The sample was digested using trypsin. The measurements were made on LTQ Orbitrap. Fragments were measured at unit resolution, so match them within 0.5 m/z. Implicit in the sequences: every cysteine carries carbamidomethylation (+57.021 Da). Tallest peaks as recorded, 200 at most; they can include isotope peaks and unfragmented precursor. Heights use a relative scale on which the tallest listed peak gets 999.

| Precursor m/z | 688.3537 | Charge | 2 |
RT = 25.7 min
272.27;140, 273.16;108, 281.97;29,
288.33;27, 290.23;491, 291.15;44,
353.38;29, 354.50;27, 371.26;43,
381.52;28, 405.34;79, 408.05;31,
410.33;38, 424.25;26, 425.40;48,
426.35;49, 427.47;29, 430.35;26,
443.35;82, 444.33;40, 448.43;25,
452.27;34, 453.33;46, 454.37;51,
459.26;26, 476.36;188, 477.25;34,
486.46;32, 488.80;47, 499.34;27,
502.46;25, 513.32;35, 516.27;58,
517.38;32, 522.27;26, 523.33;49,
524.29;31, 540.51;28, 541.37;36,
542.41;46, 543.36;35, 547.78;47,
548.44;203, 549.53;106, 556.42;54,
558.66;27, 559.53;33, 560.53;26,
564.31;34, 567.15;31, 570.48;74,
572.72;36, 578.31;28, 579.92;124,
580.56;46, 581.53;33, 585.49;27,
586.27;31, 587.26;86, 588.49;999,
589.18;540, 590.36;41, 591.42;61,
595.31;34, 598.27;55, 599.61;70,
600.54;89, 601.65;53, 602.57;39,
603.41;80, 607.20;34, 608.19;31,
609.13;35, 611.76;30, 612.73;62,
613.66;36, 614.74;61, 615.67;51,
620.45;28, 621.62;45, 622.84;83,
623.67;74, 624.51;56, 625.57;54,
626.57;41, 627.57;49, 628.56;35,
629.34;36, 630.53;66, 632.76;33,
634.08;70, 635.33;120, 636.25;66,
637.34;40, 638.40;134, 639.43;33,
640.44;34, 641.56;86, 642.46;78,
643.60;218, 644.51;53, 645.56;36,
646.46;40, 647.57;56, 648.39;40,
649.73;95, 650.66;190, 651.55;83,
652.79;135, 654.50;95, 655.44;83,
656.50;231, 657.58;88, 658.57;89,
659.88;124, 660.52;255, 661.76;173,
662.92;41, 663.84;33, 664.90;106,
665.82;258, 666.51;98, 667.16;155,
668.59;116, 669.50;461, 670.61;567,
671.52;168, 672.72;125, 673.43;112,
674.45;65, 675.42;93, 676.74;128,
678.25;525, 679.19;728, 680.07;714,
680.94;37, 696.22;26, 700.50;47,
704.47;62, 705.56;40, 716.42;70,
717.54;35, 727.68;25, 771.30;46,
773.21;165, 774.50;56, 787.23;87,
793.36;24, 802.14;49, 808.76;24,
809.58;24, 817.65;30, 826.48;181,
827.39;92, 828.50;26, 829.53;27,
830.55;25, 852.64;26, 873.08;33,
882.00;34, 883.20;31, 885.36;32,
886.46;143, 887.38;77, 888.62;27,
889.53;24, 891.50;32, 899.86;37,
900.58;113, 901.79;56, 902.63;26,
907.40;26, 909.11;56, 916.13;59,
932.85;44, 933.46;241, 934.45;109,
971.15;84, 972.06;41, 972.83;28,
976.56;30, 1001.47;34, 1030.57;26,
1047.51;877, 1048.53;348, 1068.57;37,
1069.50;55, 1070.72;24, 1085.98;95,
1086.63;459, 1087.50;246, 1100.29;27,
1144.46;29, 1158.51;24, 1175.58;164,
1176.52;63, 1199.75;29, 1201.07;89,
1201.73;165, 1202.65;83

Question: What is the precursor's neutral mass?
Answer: M = (m/z − 1.00728) × 2 = 1374.693 Da.

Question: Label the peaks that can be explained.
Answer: y2-H2O at 272.27, y2 at 290.23, b4-NH3 at 426.35, b4 at 443.35, y4 at 476.36, y4 iso1 at 477.25, y10 2+ at 588.49, y5 at 589.18, y5 iso1 at 590.36, b5 at 603.41, y6 at 660.52, precursor-H2O 2+ at 679.19, b6 at 716.42, b6 iso1 at 717.54, b8 at 900.58, y8 at 933.46, y8 iso1 at 934.45, y9 at 1047.51, y9 iso1 at 1048.53, b10 at 1086.63, b10 iso1 at 1087.50, y10 at 1175.58, y10 iso1 at 1176.52, b11 at 1201.73, b11 iso1 at 1202.65

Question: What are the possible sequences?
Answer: TVKNCLALADDR - almost certain, 99%